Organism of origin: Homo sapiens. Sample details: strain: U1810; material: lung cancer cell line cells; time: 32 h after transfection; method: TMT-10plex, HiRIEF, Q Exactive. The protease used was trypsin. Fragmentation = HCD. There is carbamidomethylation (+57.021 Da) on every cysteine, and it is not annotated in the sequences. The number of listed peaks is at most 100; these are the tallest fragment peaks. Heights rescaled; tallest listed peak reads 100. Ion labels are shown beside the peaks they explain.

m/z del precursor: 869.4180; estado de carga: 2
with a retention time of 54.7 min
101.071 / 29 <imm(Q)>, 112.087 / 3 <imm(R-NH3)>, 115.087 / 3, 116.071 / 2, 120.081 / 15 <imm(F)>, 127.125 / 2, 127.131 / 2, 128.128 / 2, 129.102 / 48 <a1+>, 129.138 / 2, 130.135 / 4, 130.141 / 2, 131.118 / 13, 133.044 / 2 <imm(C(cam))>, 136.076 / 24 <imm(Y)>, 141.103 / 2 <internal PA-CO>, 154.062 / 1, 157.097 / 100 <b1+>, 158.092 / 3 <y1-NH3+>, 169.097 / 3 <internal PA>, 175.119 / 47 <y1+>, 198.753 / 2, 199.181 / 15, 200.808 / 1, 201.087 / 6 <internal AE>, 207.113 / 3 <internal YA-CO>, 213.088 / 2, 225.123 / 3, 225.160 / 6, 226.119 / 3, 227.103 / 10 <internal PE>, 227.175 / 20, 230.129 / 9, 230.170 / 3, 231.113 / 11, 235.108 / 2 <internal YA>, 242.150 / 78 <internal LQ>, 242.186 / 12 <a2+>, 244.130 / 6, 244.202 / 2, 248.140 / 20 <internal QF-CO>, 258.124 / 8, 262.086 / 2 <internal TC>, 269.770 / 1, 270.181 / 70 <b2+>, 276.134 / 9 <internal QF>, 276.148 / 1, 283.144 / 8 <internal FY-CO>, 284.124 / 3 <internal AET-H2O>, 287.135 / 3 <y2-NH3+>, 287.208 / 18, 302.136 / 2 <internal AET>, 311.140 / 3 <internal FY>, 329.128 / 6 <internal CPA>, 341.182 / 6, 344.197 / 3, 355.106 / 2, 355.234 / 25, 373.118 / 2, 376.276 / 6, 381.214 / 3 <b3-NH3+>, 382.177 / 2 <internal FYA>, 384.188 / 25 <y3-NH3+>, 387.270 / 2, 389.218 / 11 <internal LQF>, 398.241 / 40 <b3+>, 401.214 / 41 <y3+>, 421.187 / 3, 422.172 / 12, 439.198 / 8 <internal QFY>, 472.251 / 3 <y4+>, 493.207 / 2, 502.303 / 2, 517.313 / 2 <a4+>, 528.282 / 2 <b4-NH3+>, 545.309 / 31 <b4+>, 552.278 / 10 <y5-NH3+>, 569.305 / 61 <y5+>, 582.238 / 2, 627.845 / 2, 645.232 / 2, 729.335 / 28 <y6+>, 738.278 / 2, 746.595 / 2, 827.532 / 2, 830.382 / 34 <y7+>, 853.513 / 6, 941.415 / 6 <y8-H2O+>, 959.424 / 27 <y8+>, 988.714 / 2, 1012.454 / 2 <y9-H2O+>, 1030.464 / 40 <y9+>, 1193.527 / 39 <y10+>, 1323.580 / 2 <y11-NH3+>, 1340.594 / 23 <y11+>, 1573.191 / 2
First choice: (carb)-LLQFYAETCPAPER
Reliability: 99%
Also possible: nothing close
Modified residues: carbamylation on the N-terminus | Elemental formula: C77H116N20O24S | Calculated mass: 1736.8192 Da | Explained intensity: 81% | Cleavages seen: 12 of 13 | Order taken from the database: P12-E13